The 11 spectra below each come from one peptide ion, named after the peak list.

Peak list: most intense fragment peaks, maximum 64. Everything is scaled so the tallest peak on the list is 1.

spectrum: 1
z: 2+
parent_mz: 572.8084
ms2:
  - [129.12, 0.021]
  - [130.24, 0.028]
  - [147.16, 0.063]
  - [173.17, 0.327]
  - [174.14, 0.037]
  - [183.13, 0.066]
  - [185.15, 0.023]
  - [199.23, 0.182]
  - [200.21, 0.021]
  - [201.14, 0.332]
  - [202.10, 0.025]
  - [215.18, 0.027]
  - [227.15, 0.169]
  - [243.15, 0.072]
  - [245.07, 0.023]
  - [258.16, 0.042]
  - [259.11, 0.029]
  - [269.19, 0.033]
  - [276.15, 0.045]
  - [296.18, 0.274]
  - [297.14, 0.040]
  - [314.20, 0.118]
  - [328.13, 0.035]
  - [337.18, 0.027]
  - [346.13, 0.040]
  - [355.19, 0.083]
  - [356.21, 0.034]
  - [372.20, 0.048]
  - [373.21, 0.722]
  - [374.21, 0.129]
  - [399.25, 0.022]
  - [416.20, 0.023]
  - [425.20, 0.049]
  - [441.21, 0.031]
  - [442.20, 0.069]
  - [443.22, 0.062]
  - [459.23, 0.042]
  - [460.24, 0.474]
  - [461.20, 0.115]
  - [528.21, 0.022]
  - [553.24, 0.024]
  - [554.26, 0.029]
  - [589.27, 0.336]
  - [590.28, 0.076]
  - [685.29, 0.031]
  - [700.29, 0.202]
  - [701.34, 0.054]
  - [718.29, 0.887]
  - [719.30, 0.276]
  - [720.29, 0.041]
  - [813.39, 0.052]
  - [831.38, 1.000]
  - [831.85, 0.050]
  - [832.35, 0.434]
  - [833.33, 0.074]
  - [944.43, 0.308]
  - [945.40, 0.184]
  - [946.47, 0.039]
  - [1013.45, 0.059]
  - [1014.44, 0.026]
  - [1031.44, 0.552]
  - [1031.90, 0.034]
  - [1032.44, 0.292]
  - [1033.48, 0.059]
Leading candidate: ISIIEESPEK
Match probability: 0.99
Precursor error: -0.1 ppm; Intensity explained: 75%; Backbone bonds with an ion: 9 of 9; Residues whose order the peaks leave open: none
Fragment assignments: 147.16 y1 +K; 276.15 y2 +E; 373.21 y3 +P; 460.24 y4 +S; 589.27 y5 +E; 718.29 y6 +E; 831.38 y7 +I; 416.20 y7^2+; 944.43 y8 +I; 1031.44 y9 +S; 201.14 b2 +IS; 314.20 b3 +I; 685.29 b6 +IEE; 129.12 y1-H2O; 258.16 y2-H2O; 355.19 y3-H2O; 442.20 y4-H2O; 700.29 y6-H2O; 813.39 y7-H2O; 1013.45 y9-H2O; 183.13 b2-H2O; 296.18 b3-H2O; 173.17 a2; 399.25 a4; 374.21 y3 isotope; 461.20 y4 isotope; 590.28 y5 isotope; 719.30 y6 isotope; 945.40 y8 isotope

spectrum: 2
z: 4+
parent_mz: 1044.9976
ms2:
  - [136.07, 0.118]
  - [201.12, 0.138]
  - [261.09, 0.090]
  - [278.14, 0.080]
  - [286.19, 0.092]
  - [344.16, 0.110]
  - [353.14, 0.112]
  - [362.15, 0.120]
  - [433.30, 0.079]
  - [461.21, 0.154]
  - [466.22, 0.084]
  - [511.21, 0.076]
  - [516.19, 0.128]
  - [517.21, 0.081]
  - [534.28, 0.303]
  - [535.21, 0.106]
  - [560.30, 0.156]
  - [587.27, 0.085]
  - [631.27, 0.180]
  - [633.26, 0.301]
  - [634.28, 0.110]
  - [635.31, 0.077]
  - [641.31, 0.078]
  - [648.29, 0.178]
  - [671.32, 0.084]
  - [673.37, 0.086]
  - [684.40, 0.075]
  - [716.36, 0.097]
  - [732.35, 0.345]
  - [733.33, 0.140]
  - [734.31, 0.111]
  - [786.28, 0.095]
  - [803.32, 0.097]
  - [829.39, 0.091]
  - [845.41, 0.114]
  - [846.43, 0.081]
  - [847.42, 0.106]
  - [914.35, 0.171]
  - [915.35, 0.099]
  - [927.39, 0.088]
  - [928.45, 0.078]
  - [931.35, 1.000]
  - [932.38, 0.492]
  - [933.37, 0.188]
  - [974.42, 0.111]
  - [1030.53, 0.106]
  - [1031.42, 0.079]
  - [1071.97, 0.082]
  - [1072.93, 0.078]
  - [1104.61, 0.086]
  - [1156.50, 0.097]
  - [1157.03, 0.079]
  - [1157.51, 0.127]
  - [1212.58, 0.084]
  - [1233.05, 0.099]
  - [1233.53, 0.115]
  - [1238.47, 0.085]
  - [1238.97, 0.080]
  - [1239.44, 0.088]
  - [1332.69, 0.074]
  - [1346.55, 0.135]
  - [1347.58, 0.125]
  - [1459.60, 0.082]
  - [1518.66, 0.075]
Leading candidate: GDPTYVVIEGEQTLAEYGLNAVC(+57.02)THLGC(+57.02)VVPWNGSENK
Match probability: 0.90
Precursor error: +1.1 ppm; Intensity explained: 54%; Backbone bonds with an ion: 13 of 37; Residues whose order the peaks leave open: G1-V6, G10-E16, G18-L19, N20-H25, G27-V29, P31-W32, N33-E36, N37-K38
Fragment assignments: 261.09 y2 +NK; 648.29 y6; 931.35 y8 +PW; 466.22 y8^2+; 1030.53 y9 +V; 1346.55 y12 +GC(+57.02)V; 1459.60 y13 +L; 1071.97 y19^2+; 1156.50 y21^2+ +GL; 1238.47 y22^2+ +Y; 633.26 b6; 732.35 b7 +V; 845.41 b8 +I; 974.42 b9 +E; 631.27 y6-NH3; 914.35 y8-NH3; 353.14 b4-H2O; 534.28 y5 or b5; 136.07 Imm-Y; 634.28 b6 isotope; 733.33 b7 isotope; 915.35 y8-NH3 isotope; 932.38 y8 isotope; 1347.58 y12 isotope

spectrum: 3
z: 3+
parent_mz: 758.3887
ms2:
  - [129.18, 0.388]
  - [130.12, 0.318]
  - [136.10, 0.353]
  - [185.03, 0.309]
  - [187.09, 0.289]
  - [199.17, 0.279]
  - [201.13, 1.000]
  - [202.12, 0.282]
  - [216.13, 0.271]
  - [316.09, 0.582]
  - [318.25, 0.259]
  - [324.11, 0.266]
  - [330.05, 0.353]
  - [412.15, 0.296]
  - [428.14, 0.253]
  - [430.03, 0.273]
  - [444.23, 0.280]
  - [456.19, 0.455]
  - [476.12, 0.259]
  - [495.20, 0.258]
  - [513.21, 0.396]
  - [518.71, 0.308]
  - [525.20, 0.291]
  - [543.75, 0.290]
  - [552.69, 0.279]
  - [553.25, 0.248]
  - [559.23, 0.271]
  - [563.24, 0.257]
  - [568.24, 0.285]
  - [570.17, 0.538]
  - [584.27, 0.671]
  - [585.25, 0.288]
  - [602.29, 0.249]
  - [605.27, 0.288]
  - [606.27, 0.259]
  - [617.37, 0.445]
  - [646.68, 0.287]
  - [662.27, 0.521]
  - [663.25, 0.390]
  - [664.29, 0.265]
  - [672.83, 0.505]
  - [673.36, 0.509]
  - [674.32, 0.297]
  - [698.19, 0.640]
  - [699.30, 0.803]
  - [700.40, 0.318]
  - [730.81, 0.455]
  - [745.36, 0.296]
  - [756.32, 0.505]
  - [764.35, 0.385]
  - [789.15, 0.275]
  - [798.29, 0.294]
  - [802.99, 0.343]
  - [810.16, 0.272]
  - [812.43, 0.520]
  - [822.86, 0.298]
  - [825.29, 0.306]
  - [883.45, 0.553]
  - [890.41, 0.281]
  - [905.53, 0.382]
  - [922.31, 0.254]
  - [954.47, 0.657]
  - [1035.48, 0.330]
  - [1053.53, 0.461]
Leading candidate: DISLEIKPGDGLLIM(+15.99)GPSGC(+57.02)GK
Match probability: 0.90
Precursor error: -0.0 ppm; Intensity explained: 19%; Backbone bonds with an ion: 7 of 21; Residues whose order the peaks leave open: D1-S3, L4-G11, I14-M15, S18-K22
Fragment assignments: 605.27 y6; 662.27 y7 +G; 922.31 y9 +IM(+15.99); 1035.48 y10 +L; 316.09 b3 +DIS; 563.24 b11^2+; 883.45 b17^2+; 129.18 y1-H2O; 187.09 y2-NH3; 201.13 a2

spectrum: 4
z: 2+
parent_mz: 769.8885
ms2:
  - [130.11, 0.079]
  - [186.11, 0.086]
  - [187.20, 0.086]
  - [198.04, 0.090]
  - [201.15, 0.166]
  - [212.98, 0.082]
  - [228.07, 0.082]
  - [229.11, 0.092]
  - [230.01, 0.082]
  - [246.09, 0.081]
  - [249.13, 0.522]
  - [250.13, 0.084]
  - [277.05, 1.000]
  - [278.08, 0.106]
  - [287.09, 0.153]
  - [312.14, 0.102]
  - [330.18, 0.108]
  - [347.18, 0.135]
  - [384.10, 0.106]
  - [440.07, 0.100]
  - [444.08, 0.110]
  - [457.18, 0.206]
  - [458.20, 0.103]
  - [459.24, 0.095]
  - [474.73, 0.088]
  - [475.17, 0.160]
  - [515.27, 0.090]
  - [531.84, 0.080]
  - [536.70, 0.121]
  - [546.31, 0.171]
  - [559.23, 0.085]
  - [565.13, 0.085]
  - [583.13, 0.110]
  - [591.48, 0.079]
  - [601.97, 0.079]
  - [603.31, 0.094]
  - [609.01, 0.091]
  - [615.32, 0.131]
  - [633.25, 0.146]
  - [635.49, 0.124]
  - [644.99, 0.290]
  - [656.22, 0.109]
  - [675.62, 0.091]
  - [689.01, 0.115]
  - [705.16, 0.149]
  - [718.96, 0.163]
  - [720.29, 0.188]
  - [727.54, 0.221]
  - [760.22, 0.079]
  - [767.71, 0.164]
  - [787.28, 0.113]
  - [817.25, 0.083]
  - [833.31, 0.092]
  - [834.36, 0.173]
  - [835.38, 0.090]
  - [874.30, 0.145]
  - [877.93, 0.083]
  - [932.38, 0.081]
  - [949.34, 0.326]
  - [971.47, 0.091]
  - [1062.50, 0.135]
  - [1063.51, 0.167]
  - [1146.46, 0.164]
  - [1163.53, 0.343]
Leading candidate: FEVTLDNSSAQTVK
Match probability: 0.99
Precursor error: +0.0 ppm; Intensity explained: 49%; Backbone bonds with an ion: 10 of 13; Residues whose order the peaks leave open: F1-E2, A10-Q11, V13-K14
Fragment assignments: 246.09 y2 +VK; 347.18 y3 +T; 546.31 y5 +AQ; 633.25 y6 +S; 720.29 y7 +S; 834.36 y8 +N; 949.34 y9 +D; 1062.50 y10 +L; 531.84 y10^2+; 1163.53 y11 +T; 277.05 b2 +FE; 705.16 b6; 130.11 y1-NH3; 228.07 y2-H2O; 229.11 y2-NH3; 457.18 y4-H2O; 615.32 y6-H2O; 932.38 y9-NH3; 1146.46 y11-NH3; 249.13 a2; 475.17 y4 or y9^2+; 835.38 y8 isotope

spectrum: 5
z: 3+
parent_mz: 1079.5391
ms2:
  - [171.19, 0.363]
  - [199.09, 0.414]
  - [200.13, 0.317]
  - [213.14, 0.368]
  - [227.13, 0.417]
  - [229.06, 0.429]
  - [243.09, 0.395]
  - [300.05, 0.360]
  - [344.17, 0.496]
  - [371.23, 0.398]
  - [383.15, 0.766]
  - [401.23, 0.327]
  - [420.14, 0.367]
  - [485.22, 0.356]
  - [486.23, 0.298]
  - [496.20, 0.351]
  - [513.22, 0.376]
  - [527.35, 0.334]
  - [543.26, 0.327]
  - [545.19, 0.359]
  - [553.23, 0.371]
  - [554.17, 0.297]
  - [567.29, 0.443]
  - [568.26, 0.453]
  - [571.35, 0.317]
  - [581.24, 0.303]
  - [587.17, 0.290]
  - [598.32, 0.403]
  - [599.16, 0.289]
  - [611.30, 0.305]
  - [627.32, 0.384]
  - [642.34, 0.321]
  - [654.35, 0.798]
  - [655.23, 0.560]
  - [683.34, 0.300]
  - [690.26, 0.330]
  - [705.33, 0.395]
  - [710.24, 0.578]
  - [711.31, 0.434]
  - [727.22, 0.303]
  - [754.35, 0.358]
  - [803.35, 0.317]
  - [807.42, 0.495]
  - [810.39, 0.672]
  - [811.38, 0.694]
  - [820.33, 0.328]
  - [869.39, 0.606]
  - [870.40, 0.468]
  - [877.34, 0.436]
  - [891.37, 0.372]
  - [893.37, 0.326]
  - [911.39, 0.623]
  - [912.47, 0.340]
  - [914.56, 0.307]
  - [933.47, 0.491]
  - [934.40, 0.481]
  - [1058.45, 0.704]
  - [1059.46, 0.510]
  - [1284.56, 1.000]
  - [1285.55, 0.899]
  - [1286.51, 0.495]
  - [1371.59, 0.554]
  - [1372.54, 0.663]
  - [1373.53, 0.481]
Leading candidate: GLETIAAQELENLGAQNISPEFTGVSFTGDK
Match probability: 0.90
Precursor error: +2.2 ppm; Intensity explained: 34%; Backbone bonds with an ion: 11 of 30; Residues whose order the peaks leave open: G1-E3, I5-Q16, N17-I18, P20-E21, G24-V25, T28-K31
Fragment assignments: 420.14 y4; 567.29 y5 +F; 654.35 y6 +S; 810.39 y8 +GV; 911.39 y9 +T; 1058.45 y10 +F; 1284.56 y12 +PE; 1371.59 y13 +S; 300.05 b3 +GLE; 401.23 b4 +T; 820.33 b16^2+; 933.47 b18^2+ +NI; 383.15 b4-H2O; 496.20 b5-H2O; 912.47 y9 isotope; 1059.46 y10 isotope; 1285.55 y12 isotope

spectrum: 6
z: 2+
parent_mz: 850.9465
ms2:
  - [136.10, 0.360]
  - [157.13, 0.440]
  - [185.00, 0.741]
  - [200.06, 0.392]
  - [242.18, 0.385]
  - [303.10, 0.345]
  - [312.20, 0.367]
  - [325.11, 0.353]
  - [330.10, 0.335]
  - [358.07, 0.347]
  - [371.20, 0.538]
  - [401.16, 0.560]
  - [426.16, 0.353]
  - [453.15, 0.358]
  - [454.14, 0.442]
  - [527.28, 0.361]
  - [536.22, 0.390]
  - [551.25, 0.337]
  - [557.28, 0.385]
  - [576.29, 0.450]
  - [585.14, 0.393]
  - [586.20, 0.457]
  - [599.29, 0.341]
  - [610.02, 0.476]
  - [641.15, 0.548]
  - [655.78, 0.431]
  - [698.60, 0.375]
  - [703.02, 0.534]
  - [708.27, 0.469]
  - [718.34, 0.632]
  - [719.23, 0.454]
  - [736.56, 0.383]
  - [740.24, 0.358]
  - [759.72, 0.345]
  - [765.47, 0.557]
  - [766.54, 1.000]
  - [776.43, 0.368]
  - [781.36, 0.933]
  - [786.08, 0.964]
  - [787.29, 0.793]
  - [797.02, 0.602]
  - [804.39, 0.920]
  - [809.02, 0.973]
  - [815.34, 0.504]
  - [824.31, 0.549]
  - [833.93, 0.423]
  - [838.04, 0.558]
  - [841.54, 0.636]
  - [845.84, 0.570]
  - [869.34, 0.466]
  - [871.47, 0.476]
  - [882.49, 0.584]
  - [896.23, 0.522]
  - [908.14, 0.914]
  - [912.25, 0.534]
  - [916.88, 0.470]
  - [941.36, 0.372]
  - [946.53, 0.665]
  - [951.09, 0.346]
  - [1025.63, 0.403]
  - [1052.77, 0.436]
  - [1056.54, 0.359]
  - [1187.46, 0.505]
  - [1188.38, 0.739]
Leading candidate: IALTDPEGWSTVQGVK
Match probability: 0.90
Precursor error: +0.2 ppm; Intensity explained: 9%; Backbone bonds with an ion: 5 of 15; Residues whose order the peaks leave open: I1-A2, L3-D5, P6-E7, G8-W9, S10-Q13, G14-K16
Fragment assignments: 303.10 y3 +GVK; 718.34 y7; 1187.46 y11; 185.00 b2 +IA; 740.24 b7; 157.13 a2

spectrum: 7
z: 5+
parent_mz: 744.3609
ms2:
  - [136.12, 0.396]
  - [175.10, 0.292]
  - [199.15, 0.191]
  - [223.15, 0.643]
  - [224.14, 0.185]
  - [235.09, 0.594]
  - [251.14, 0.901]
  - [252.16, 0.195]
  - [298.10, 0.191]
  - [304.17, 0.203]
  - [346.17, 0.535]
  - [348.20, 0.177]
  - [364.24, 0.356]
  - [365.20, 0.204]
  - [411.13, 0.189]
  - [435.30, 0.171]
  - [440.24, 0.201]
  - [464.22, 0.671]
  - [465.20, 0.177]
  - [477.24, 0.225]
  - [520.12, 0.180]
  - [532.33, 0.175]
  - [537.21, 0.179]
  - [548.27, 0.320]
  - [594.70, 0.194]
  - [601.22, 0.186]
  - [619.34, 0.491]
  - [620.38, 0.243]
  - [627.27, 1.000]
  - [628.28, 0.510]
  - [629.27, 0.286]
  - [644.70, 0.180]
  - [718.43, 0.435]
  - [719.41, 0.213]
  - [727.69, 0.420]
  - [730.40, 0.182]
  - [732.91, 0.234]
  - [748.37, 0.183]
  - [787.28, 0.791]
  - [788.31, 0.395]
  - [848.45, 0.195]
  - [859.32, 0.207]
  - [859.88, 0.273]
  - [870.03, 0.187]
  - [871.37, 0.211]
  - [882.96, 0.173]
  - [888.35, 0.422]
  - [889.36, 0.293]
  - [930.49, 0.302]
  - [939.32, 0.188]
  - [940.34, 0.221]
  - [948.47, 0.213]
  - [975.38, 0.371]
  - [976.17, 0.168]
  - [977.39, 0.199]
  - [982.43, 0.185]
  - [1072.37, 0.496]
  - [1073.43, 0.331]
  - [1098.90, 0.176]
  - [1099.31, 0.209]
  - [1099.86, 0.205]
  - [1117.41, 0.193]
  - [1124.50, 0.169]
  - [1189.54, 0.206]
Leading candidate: HLILAAVETYPHLPIAM(+15.99)HQDHGNAPSTC(+57.02)YSAMR
Match probability: 0.99
Precursor error: +0.8 ppm; Intensity explained: 62%; Backbone bonds with an ion: 17 of 32; Residues whose order the peaks leave open: H1-L2, E8-T9, P11-L13, P14-N23, S30-M32
Fragment assignments: 175.10 y1 +R; 464.22 y4 +SAM; 627.27 y5 +Y; 787.28 y6 +C(+57.02); 888.35 y7 +T; 975.38 y8 +S; 1072.37 y9 +P; 870.03 y23^3+; 251.14 b2 +HL; 364.24 b3 +I; 477.24 b4 +L; 548.27 b5 +A; 619.34 b6 +A; 718.43 b7 +V; 948.47 b9 +ET; 730.40 b13^2+; 859.32 b23^3+; 882.96 b24^3+ +A; 871.37 y7-NH3; 346.17 b3-H2O; 930.49 b9-H2O; 223.15 a2; 136.12 Imm-Y; 465.20 y4 isotope; 620.38 b6 isotope; 628.28 y5 isotope; 719.41 b7 isotope; 788.31 y6 isotope; 889.36 y7 isotope; 1073.43 y9 isotope

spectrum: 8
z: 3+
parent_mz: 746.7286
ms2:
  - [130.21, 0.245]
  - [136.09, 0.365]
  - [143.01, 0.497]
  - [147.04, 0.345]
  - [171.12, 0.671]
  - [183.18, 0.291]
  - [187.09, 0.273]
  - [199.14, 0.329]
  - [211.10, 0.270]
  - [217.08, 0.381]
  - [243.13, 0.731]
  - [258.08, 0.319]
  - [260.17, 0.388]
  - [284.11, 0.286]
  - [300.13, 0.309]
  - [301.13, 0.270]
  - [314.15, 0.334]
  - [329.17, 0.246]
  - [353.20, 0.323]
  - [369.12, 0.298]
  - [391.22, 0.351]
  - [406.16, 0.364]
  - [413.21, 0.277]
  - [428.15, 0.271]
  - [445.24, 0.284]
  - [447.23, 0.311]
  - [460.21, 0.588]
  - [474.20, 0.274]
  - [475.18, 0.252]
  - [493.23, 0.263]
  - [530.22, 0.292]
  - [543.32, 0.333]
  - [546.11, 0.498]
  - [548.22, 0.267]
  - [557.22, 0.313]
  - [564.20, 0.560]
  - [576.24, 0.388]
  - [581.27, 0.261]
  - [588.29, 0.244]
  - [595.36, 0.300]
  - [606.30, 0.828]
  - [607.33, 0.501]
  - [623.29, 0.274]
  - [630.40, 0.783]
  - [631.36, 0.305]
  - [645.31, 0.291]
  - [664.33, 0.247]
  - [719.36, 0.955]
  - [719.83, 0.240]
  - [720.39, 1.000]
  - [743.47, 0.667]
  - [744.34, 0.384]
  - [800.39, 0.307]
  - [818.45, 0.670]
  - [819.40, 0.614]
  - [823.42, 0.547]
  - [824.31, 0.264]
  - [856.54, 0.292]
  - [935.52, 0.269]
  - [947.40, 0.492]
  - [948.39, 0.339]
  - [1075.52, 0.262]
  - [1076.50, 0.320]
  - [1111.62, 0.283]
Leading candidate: GILEYLSVNSSQEVINTMLK
Match probability: 0.99
Precursor error: +1.2 ppm; Intensity explained: 32%; Backbone bonds with an ion: 13 of 19; Residues whose order the peaks leave open: G1-I2, L6-S10, N16-T17
Fragment assignments: 147.04 y1 +K; 260.17 y2 +L; 391.22 y3 +M; 606.30 y5 +NT; 719.36 y6 +I; 818.45 y7 +V; 947.40 y8 +E; 1075.52 y9 +Q; 171.12 b2 +GI; 284.11 b3 +L; 413.21 b4 +E; 576.24 b5 +Y; 1076.50 b10; 588.29 y5-H2O; 143.01 a2; 474.20 y4-H2O or y8^2+; 136.09 Imm-Y; 948.39 y8 isotope

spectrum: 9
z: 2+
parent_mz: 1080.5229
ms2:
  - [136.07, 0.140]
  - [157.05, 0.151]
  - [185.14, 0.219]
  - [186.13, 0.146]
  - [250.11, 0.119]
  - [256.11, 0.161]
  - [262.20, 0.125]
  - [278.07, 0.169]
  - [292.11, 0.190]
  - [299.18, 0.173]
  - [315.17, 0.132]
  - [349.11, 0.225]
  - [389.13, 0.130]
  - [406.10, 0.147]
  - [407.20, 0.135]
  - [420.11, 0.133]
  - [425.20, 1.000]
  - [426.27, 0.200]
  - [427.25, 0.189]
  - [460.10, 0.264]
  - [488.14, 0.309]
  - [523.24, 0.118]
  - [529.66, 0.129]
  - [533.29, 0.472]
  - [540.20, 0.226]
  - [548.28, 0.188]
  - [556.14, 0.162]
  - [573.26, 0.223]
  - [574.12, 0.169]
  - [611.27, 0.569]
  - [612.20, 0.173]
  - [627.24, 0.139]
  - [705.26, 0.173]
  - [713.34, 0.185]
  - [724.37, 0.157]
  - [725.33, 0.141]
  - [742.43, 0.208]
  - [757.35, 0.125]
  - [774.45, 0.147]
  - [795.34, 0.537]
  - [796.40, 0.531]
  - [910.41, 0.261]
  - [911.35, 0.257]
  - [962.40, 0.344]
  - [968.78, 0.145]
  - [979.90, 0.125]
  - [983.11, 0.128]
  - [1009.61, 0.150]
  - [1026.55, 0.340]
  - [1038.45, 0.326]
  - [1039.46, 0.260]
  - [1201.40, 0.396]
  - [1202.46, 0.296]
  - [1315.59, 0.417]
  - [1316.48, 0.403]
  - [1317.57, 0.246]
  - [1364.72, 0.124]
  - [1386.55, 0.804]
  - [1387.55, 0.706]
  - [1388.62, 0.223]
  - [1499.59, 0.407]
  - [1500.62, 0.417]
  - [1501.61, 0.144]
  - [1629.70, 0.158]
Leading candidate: AIANYQLANYQDAIADYSR
Match probability: 0.99
Precursor error: +1.3 ppm; Intensity explained: 57%; Backbone bonds with an ion: 15 of 18; Residues whose order the peaks leave open: A1-I2, N4-Y5, S18-R19
Fragment assignments: 262.20 y2 +SR; 425.20 y3 +Y; 540.20 y4 +D; 611.27 y5 +A; 724.37 y6 +I; 795.34 y7 +A; 910.41 y8 +D; 1038.45 y9 +Q; 1201.40 y10 +Y; 1315.59 y11 +N; 1386.55 y12 +A; 1499.59 y13 +L; 185.14 b2 +AI; 256.11 b3 +A; 533.29 b5 +NY; 774.45 b7 +QL; 523.24 y4-NH3; 757.35 b7-NH3; 157.05 y1-H2O or a2; 136.07 Imm-Y; 426.27 y3 isotope; 612.20 y5 isotope; 1039.46 y9 isotope; 1202.46 y10 isotope; 1316.48 y11 isotope; 1387.55 y12 isotope; 1500.62 y13 isotope

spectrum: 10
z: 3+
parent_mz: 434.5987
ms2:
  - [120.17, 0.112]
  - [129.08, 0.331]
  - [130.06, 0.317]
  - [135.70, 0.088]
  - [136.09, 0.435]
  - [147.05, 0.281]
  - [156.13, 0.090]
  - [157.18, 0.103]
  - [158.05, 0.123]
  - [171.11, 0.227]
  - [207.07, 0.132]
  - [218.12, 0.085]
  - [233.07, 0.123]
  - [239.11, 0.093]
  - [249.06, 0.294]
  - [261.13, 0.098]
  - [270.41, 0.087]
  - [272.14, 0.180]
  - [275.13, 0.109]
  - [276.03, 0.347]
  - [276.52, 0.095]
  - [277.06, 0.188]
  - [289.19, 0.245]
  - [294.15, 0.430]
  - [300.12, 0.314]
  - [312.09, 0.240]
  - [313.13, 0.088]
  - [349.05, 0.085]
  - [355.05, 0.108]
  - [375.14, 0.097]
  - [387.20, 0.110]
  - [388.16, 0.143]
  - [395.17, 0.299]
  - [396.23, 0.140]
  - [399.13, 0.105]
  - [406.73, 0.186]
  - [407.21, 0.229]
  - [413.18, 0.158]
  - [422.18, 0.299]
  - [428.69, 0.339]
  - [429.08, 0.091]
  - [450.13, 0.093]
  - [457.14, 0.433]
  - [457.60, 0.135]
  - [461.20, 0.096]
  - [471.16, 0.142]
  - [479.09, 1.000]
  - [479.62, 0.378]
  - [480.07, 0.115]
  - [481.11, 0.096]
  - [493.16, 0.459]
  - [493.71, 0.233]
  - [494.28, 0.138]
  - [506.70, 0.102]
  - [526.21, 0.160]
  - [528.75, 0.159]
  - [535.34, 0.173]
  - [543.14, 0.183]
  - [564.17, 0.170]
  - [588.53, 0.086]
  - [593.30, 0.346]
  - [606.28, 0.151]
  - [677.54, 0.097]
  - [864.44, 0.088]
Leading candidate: IPTITVAAIFQK
Match probability: 0.99
Precursor error: -0.9 ppm; Intensity explained: 23%; Backbone bonds with an ion: 8 of 11; Residues whose order the peaks leave open: I1-T3, I4-T5
Fragment assignments: 147.05 y1 +K; 275.13 y2 +Q; 422.18 y3 +F; 535.34 y4 +I; 606.28 y5 +A; 677.54 y6 +A; 312.09 b3 +IPT; 526.21 b5 +IT; 129.08 y1-H2O; 294.15 b3-H2O; 407.21 b4-H2O; 428.69 precursor-H2O^3+; 120.17 Imm-F

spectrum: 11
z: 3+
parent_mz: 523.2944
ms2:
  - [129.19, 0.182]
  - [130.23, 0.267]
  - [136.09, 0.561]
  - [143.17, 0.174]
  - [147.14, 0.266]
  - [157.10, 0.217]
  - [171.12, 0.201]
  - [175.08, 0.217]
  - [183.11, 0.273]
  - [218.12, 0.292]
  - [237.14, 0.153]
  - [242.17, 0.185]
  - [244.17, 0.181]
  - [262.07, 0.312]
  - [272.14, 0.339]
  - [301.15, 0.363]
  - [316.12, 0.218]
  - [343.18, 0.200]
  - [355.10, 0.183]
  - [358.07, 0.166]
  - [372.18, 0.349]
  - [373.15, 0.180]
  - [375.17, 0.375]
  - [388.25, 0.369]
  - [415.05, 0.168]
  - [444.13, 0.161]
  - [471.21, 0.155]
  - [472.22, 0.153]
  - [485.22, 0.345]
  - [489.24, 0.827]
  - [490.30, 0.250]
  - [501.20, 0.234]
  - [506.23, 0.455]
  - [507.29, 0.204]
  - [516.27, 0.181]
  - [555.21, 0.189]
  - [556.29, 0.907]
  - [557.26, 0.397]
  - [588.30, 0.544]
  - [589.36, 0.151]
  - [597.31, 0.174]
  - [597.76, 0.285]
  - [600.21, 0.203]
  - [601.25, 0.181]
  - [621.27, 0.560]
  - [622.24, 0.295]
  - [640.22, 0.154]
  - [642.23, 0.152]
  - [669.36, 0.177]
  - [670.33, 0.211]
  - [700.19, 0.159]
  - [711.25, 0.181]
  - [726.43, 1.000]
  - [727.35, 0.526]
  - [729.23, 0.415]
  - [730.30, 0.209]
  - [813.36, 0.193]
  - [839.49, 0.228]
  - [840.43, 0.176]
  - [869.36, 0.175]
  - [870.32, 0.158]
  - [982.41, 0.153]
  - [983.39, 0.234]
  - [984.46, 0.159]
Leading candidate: GKDEAVELGLAIAGPK
Match probability: 0.99
Precursor error: -0.2 ppm; Intensity explained: 33%; Backbone bonds with an ion: 10 of 15; Residues whose order the peaks leave open: G1-A5, A13-G14
Fragment assignments: 147.14 y1 +K; 244.17 y2 +P; 372.18 y4 +AG; 485.22 y5 +I; 556.29 y6 +A; 669.36 y7 +L; 726.43 y8 +G; 839.49 y9 +L; 501.20 b5; 600.21 b6 +V; 729.23 b7 +E; 301.15 y3 or b3; 711.25 b15^2+ or b7-H2O; 557.26 y6 isotope; 727.35 y8 isotope; 730.30 b7 isotope

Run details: Source species: Trichodesmium erythraeum IMS101. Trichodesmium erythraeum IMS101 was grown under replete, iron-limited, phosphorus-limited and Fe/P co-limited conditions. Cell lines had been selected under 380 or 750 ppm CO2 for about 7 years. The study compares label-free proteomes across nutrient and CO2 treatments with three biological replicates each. Sample details: strain: IMS101. Cleaved with trypsin. Instrument used: Orbitrap Fusion. Fragment m/z values are accurate only to about 0.5.